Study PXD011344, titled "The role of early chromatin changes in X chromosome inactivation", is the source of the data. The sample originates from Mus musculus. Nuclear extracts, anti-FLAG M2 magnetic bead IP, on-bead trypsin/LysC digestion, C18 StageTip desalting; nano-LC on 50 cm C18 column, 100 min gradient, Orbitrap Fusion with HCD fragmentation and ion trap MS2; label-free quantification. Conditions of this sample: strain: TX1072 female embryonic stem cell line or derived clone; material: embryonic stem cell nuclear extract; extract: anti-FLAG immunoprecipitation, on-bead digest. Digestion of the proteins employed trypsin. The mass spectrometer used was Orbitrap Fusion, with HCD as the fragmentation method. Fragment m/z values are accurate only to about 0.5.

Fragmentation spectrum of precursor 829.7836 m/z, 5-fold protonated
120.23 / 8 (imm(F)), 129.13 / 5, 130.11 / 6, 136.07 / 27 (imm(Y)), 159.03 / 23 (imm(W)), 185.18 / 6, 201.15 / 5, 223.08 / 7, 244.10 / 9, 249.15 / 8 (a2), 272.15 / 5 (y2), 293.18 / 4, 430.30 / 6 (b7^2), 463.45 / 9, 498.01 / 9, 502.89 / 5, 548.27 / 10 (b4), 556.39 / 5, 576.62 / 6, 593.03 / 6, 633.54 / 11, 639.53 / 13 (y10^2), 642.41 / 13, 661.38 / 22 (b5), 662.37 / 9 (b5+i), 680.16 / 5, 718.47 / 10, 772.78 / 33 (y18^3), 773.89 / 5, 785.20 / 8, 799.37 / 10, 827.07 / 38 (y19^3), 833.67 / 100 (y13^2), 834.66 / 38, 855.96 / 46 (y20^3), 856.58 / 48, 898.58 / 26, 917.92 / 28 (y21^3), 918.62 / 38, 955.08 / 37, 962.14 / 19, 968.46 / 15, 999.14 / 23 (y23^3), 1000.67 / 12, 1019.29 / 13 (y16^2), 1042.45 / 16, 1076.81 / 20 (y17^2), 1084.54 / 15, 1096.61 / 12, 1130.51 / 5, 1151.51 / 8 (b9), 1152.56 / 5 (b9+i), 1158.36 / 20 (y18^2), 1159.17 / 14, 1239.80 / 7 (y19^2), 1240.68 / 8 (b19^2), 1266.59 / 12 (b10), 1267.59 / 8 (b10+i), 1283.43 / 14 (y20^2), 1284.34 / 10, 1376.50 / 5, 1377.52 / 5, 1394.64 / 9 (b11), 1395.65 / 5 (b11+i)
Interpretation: FEDRIPTYEDQWSYYDDKQPYQPRPFENQHPR (confidence 0.90)
Chemical formula: C188H258N50O58 | Monoisotopic mass: 4143.8776 Da | Precursor mass error: +1.0 ppm | Explained intensity: 53% | Backbone bonds with an ion: 14 of 31 | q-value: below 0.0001 | Protein match: Tight junction protein 1 (Tjp1, P39447) | Position in protein: 1080-1111 | Residues the ladder does not order: F1-R4, P6-T7, Y8-E9, D17-Q19, P20-Q22, P23-H30, P31-R32